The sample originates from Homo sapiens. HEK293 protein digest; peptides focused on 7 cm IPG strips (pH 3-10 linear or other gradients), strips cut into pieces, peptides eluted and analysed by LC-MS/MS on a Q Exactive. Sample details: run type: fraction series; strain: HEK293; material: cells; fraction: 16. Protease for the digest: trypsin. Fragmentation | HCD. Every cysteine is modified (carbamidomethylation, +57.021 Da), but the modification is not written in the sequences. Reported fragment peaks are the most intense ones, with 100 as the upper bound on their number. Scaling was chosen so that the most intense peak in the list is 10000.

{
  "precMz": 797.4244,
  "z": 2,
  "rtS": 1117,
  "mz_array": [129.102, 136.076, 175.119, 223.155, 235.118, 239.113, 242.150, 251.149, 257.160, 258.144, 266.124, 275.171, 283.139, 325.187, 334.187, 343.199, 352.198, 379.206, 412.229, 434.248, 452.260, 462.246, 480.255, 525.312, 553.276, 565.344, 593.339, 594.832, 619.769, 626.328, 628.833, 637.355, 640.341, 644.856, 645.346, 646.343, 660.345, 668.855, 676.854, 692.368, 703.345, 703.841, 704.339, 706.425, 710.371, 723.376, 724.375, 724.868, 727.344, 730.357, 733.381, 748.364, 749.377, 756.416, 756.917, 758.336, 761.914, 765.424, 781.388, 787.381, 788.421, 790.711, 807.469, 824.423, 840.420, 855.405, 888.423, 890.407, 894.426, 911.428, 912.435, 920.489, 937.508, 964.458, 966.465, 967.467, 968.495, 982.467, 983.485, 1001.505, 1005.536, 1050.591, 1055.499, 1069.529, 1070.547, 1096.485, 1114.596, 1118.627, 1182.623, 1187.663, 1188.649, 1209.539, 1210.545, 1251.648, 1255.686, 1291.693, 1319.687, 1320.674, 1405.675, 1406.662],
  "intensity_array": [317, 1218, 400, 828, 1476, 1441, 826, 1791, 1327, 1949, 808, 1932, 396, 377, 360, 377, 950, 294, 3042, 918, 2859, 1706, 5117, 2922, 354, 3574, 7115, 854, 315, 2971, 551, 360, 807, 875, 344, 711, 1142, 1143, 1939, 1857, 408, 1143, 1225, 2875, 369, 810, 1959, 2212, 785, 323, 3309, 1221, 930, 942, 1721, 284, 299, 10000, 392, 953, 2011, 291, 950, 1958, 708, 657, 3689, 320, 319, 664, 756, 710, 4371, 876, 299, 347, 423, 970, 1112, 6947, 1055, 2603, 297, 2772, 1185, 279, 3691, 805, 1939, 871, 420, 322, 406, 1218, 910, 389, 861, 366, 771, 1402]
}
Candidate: AGLTHIITM(ox)DLHQK, weak, 50% or AGLTHLITM(ox)DLHQK, weak, 50%
The I/L forms fit the peaks equally well.
Observed mass: 1592.834 Da
Fragment assignments, taking the likeliest candidate: prec-CH4SO^2+ 765.424, b6 593.339, y8 1001.505, b5 480.255, y8-CH4SO 937.508, y9 1114.596, y7 888.423, a6 565.344, y12^2+ 733.381, y3 412.229, y10^2+ 626.328, y4 525.312, b7 706.425, a5 452.260, b10 1069.529, y9-CH4SO 1050.591, y12-NH3^2+ 724.868, prec-H2O^2+ 788.421, b13^2+ 724.375, y7-CH4SO 824.423, y2-NH3 258.144, y11^2+ 676.854, b11 1182.623, y2 275.171, internal HI 251.149, b5-H2O 462.246, internal TH 239.113, y2-H2O 257.160, y10 1251.648, b12^2+ 660.345, y8-H2O 983.485, b10-CH4SO 1005.536, y6 787.381, internal LTH 352.198, b8 807.469, b12-CH4SO 1255.686, y11-CH4SO^2+ 644.856, b12 1319.687, internal HI-CO 223.155, b3 242.150, y6-CH4SO 723.376, internal HQ 266.124, y5 640.341, b11-CH4SO 1118.627, b4-H2O 325.187, b4 343.199, internal LTH-H2O 334.187, y1-H2O 129.102, y13^2+ 761.914, internal LHQ 379.206